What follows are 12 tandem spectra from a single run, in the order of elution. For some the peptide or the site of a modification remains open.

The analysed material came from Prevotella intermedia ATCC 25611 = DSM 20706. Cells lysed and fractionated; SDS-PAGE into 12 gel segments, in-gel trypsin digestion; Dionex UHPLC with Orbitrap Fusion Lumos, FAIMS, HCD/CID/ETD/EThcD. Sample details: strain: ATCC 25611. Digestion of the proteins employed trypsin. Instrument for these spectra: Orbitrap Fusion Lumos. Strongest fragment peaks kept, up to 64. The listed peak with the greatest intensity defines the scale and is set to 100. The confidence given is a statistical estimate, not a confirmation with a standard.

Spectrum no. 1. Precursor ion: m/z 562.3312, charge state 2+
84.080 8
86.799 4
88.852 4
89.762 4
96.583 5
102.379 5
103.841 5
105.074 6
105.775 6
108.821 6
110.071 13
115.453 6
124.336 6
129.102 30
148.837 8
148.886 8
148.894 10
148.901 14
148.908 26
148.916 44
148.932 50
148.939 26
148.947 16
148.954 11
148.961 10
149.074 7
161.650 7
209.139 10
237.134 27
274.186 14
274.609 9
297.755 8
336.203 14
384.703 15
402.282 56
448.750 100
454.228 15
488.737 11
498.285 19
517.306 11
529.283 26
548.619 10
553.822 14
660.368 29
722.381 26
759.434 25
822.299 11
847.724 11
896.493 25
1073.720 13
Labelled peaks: 448.75 (y7^2+), 402.28 (y3), 129.10 (y1-H2O), 660.37 (y5), 722.38 (b6), 896.49 (y7), 759.43 (y6), 498.29 (y8^2+), 553.82 (parent-NH3^2+), 336.20 (int(VHV)), 110.07 (immonium H), 517.31 (y4), 84.08 (immonium K-NH3)
Proposed sequence: KVHVE[+14.0157]DVRK
Chance of being right: 0.90
Runners-up: none in contention
Molecular formula: C49H86N16O14
Theoretical neutral mass: 1122.6509 Da
Precursor mass error: -2.8 ppm
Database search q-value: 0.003

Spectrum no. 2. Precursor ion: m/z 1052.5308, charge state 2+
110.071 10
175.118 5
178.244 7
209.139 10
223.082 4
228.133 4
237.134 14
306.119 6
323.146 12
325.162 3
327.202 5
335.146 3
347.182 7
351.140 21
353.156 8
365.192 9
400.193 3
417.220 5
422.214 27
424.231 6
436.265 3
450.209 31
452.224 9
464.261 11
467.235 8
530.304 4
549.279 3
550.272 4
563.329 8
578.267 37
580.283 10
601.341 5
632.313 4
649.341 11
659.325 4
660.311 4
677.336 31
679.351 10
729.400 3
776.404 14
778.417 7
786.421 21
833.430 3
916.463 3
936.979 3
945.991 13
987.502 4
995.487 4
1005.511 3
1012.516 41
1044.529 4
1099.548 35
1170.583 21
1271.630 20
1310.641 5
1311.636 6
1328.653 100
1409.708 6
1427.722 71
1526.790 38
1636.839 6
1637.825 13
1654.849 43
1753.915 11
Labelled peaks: 1328.65 (y14), 1427.72 (y15), 1654.85 (y17), 1012.52 (y10), 1526.79 (y16), 578.27 (b6), 1099.55 (y11), 450.21 (b5), 677.34 (b7), 422.21 (a5), 786.42 (y8), 351.14 (b4), 1170.58 (y12), 1271.63 (y13), 237.13 (int(HV)), 776.40 (b8), 945.99 (y19^2+), 1637.83 (y17-NH3), 323.15 (a4), 649.34 (a7), 1753.92 (y18), 464.26 (int(HVQV)), 209.14 (int(HV-CO)), 110.07 (immonium H), 452.22 (int(SHVQ)), 365.19 (int(HVQ)), 1636.84 (y17-H2O), 1409.71 (y15-H2O), 1311.64 (y14-NH3), 175.12 (y1), 417.22 (y3), 327.20 (int(VQV)), 1310.64 (y14-H2O), 601.34 (y5), 995.49 (y10-NH3), 660.31 (b7-NH3), 659.33 (b7-H2O), 550.27 (y11^2+), 530.30 (y4), 228.13 (int(VQ)), 987.50 (b11-H2O), 936.98 (y19-H2O^2+), 729.40 (y7), 916.46 (b10-H2O), 400.19 (y3-NH3), 833.43 (b9), 1005.51 (b11)
Proposed sequence: S[-18.0106]GSHVQVVGTASPEGGAALNQR
Chance of being right: 0.45
Runners-up: SGS[-18.0106]HVQVVGTASPEGGAALNQR (0.45)

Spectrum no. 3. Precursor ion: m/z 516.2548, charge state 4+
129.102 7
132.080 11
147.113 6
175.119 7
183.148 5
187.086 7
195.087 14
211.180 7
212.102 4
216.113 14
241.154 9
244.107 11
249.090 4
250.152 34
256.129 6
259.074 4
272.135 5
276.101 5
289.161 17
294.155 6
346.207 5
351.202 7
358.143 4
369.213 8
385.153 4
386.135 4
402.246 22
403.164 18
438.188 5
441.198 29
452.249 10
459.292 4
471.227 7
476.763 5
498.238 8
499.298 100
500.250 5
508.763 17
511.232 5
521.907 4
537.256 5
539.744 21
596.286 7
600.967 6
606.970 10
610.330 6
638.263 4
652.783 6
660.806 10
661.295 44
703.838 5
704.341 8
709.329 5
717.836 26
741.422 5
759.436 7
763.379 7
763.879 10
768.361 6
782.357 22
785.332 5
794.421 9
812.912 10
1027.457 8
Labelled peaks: 499.30 (y4), 661.30 (b11^2+), 250.15 (y4^2+), 441.20 (b11^3+), 717.84 (b12^2+), 402.25 (y3), 782.36 (b13^2+), 289.16 (y2), 195.09 (int(GH)), 216.11 (a2), 244.11 (b2), 812.91 (y13^2+), 763.88 (y12^2+ M+1), 606.97 (y15^3+), 763.38 (y12^2+), 175.12 (y1), 652.78 (b11-NH3^2+), 610.33 (y5-H2O), 294.16 (int(GHV)), 741.42 (y6), 438.19 (b4), 272.14 (y2-NH3), 709.33 (b12-NH3^2+), 537.26 (b5), 521.91 (b13^3+)
Proposed sequence: GWGHVFNHRDDLEPINR
Chance of being right: 0.99
Runners-up: none in contention
Molecular formula: C91H132N30O26
Theoretical neutral mass: 2060.9929 Da
Precursor mass error: -1.4 ppm
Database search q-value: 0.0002

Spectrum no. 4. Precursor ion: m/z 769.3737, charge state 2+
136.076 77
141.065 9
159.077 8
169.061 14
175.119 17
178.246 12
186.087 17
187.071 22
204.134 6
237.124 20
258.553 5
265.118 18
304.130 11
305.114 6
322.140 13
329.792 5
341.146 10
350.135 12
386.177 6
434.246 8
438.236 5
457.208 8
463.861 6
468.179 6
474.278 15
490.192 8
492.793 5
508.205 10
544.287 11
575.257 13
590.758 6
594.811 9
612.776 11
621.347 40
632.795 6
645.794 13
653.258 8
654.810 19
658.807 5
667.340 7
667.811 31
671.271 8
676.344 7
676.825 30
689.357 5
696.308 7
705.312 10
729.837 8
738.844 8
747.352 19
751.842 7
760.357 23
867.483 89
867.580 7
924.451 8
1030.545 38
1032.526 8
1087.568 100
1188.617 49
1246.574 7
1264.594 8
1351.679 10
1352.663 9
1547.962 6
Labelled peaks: 1087.57 (y8), 867.48 (y6), 136.08 (immonium Y), 1188.62 (y9), 621.35 (y4), 1030.55 (y7), 187.07 (b2), 237.12 (int(YT-CO)), 265.12 (int(YT)), 175.12 (y1), 474.28 (y3), 169.06 (b2-H2O), 322.14 (a3), 350.14 (b3), 544.29 (y8^2+), 1351.68 (y10), 508.21 (b5), 594.81 (y9^2+), 159.08 (a2), 653.26 (b6-H2O), 490.19 (b5-H2O), 434.25 (y6^2+), 671.27 (b6), 667.34 (y10-H2O^2+), 676.34 (y10^2+)
Proposed sequence: GEYTGYVFFNK[+57.0215]R
Chance of being right: 0.75
Runners-up: something else (0.25)

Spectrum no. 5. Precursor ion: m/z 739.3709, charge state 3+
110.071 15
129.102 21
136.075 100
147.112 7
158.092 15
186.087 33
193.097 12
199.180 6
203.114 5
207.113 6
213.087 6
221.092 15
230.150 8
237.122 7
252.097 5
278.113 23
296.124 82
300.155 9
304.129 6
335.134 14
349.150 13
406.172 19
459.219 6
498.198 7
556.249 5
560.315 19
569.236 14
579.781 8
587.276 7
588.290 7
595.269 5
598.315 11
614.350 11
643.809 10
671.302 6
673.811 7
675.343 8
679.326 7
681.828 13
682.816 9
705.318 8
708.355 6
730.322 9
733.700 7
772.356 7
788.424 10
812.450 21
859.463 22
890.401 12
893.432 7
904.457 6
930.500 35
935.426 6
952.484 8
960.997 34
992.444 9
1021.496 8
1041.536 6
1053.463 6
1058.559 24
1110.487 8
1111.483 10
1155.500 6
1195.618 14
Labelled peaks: 296.12 (b3), 930.50 (y9), 961.00 (y18^2+), 186.09 (int(NA)), 1058.56 (y10), 278.11 (b3-H2O), 859.46 (y8), 560.32 (y5), 110.07 (immonium H), 158.09 (y1-NH3), 1195.62 (y11), 598.32 (y11^2+), 788.42 (y7), 643.81 (b12^2+), 300.16 (int(LDA)), 952.48 (y18-NH3^2+), 675.34 (y6), 579.78 (b11^2+), 1021.50 (b10), 733.70 (parent-NH3^3+), 893.43 (b9), 679.33 (b13^2+), 904.46 (y17^2+), 1041.54 (y10-NH3), 708.36 (b7), 595.27 (b6)
Proposed sequence: TPD[-18.0106]LDAINAQHQAALDALNSR
Chance of being right: 0.55
Runners-up: T[-18.0106]PDLDAINAQHQAALDALNSR (0.30)

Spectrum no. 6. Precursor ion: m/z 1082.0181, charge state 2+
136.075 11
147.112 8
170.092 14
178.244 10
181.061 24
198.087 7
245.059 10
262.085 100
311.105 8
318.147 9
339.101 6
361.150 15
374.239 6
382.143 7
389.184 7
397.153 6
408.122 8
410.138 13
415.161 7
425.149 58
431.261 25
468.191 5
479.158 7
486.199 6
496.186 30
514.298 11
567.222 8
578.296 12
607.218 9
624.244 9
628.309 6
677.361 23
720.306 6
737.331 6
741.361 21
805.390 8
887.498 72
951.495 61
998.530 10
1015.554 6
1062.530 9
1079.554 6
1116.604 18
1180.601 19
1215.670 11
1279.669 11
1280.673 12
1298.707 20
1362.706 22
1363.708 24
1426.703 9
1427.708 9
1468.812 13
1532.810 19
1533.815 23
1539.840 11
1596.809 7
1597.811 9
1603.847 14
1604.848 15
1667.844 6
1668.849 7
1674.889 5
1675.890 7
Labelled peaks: 262.09 (b2), 425.15 (b3), 496.19 (b4), 431.26 (y5), 361.15 (b3-CH4SO), 136.08 (immonium Y), 245.06 (b2-NH3), 624.24 (b6), 1427.71 (y13 M+1), 1426.70 (y13), 607.22 (b6-NH3), 1597.81 (y15 M+1), 147.11 (y1), 567.22 (b5), 408.12 (b3-NH3), 479.16 (b4-NH3), 1596.81 (y15), 382.14 (int(M[+15.9949]YA)), 1668.85 (y16 M+1), 198.09 (b2-CH4SO), 737.33 (b7), 374.24 (y4), 397.15 (a3), 720.31 (b7-NH3), 1667.84 (y16), 468.19 (a4)
Proposed sequence: NM[+15.9949]YAAGIM[+31.9898]VTQPIYMGGGIK
Chance of being right: 0.20
Runners-up: NM[+15.9949]YAAGIMVTQPIYM[+31.9898]GGGIK (0.20); something else (0.60)

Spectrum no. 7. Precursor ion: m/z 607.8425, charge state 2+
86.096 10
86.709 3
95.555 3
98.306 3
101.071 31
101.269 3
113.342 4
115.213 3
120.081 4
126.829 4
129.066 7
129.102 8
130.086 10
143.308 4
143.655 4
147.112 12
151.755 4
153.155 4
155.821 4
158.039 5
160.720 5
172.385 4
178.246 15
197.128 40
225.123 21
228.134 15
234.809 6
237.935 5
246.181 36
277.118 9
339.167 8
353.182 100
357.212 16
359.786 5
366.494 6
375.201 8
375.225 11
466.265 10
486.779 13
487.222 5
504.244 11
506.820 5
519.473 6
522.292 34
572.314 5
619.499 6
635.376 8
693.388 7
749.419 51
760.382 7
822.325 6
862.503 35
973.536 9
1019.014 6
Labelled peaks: 353.18 (b3), 749.42 (y6), 197.13 (a2), 246.18 (y2), 862.50 (y7), 522.29 (y4), 101.07 (immonium Q), 225.12 (b2), 357.21 (y3-H2O), 228.13 (int(IN)), 486.78 (y8-H2O^2+), 147.11 (y1), 375.23 (y3), 504.24 (int(NIFE)), 86.10 (immonium L/I), 466.27 (b4), 130.09 (y1-NH3), 277.12 (int(FE)), 973.54 (y8-NH3), 635.38 (y5), 375.20 (int(NIF)), 129.10 (y1-H2O), 693.39 (b6), 120.08 (immonium F)
Proposed sequence: [-18.0106]-EIQINIFEVK
Chance of being right: 0.75
Runners-up: something else (0.25)

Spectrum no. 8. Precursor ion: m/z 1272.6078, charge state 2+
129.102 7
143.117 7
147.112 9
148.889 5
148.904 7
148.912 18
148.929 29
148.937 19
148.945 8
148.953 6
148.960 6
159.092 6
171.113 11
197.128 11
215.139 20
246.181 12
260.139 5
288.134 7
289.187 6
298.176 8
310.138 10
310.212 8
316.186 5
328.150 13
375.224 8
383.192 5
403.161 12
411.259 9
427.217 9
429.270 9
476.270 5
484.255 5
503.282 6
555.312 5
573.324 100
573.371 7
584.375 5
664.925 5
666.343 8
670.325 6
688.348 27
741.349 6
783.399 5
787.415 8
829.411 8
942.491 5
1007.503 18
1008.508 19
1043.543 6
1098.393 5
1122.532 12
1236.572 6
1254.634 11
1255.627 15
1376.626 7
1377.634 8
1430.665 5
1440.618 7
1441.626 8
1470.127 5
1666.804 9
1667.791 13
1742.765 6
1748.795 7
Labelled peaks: nothing assigned
Proposed sequence: no confident match

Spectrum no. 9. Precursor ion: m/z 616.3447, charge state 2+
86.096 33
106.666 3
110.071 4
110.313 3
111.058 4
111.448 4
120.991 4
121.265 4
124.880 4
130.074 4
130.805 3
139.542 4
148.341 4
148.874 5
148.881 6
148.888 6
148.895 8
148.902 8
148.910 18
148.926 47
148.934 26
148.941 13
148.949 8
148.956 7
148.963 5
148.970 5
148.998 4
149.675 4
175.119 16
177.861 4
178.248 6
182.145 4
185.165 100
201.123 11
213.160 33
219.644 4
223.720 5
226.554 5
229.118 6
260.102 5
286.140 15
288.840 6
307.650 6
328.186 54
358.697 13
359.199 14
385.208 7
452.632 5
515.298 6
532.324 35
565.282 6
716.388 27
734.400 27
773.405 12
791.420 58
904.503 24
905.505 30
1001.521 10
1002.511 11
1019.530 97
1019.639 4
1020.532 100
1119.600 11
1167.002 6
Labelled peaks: 1020.53 (y8 M+1), 185.17 (a2), 1019.53 (y8), 791.42 (y6), 328.19 (b3), 532.32 (y4), 86.10 (immonium L/I), 213.16 (b2), 734.40 (y5), 904.50 (y7), 175.12 (y1), 286.14 (int(DLG)), 201.12 (int(DL-CO)), 1002.51 (y8-NH3), 1001.52 (y8-H2O), 385.21 (int(VDLG)), 229.12 (int(DL)), 515.30 (y4-NH3), 260.10 (int(GW[+15.9949]))
Proposed sequence: LVDLGW[+15.9949]PLFR
Chance of being right: 0.75
Runners-up: something else (0.25)

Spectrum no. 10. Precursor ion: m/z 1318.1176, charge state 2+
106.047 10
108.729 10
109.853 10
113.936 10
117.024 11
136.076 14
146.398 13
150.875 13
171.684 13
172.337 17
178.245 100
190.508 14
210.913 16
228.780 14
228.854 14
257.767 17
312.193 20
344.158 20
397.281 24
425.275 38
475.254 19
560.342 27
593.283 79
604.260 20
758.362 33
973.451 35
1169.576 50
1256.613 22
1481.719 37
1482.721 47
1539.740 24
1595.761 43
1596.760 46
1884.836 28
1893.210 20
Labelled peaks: 593.28 (y4-H2O), 1169.58 (y9), 1482.72 (y12 M+1), 1596.76 (y14 M+1), 1595.76 (y14), 425.28 (int(PTLL)), 1481.72 (y12), 973.45 (y7), 758.36 (y5), 1884.84 (y16), 1256.61 (y10), 312.19 (int(PTL)), 344.16 (b3-H2O), 475.25 (b4), 136.08 (immonium Y)
Proposed sequence: YPTLLYC[+57.0215]EGGPQSPVSQFW[+15.9949]SFR
Chance of being right: 0.35
Runners-up: something else (0.65)

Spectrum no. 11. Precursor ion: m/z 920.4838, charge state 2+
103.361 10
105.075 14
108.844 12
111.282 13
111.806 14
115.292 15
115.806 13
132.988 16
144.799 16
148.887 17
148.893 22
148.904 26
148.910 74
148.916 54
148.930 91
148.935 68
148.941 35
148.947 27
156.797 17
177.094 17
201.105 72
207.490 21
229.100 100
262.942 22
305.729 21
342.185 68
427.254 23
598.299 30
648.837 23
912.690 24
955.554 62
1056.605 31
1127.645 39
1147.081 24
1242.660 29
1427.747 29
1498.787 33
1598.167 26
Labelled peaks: 229.10 (b2), 201.11 (a2), 342.19 (b3), 955.55 (y8), 1127.65 (y10), 1498.79 (y14), 1056.61 (y9), 598.30 (b6), 1242.66 (y11), 1427.75 (y13), 648.84 (y12-NH3^2+)
Proposed sequence: [+26.0157]-AMIANADATPLTLLNER
Chance of being right: 0.40
Runners-up: something else (0.60)

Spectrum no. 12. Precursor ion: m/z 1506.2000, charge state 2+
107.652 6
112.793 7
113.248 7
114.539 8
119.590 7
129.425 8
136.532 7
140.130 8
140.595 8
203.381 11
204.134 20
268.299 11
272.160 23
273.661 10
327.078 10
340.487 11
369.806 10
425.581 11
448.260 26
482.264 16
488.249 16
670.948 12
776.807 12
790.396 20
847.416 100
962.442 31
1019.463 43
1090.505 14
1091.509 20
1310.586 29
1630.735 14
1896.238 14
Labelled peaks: 847.42 (y8), 1019.46 (y10), 962.44 (y9), 1310.59 (y13), 448.26 (y4), 272.16 (b3), 790.40 (y7), 204.13 (y2), 482.26 (b5-NH3), 1090.51 (y11)
Proposed sequence: TGIINFTSFASNETAFGYAGN[+0.9840]GPMNMIGK
Chance of being right: 0.90
Runners-up: none in contention
Molecular formula: C133H199N33O43S2
Theoretical neutral mass: 3010.3841 Da
Precursor mass error: +0.4 ppm
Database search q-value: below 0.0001